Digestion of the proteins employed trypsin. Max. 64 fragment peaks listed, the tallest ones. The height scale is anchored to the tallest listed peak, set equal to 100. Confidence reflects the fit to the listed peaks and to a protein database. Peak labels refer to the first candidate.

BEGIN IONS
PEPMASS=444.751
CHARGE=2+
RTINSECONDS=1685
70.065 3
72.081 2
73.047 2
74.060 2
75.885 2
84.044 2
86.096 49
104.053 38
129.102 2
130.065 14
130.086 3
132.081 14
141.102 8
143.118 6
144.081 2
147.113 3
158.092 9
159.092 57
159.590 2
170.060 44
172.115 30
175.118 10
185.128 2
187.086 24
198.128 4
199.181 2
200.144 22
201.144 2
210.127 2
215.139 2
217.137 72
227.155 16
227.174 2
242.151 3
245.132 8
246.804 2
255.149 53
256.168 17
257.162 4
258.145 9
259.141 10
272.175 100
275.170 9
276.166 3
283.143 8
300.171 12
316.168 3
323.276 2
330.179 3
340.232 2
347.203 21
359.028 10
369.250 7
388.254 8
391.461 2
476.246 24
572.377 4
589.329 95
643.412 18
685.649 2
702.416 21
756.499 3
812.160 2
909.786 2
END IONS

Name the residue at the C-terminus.
Arginine, written R.

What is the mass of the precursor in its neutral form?
887.487 Da [(m/z − 1.00728) × 2].

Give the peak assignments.
y(1) (175.12); y(2) (276.17); y(3) (347.20); y(4) (476.25); y(5) (589.33); y(6) (702.42); b(2) (300.17); y(1)-17 (158.09); y(2)-17 (259.14); y(3)-17 (330.18); a(2) (272.18); int IL-28 (199.18); int IL (227.17); immonium T (74.06); immonium E-18 (84.04); immonium L/I (86.10); immonium W (159.09)

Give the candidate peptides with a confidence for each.
WILEATR
Posterior probability: 0.99
Runners-up: none close
Probably co-isolated: MLAALLQK (2+), giving y(1) (147.11); b(2) (245.13); y(2) (275.17); b(3) (316.17); y(3) (388.25); y(5) (572.38); y(6) (643.41); y(7) (756.50)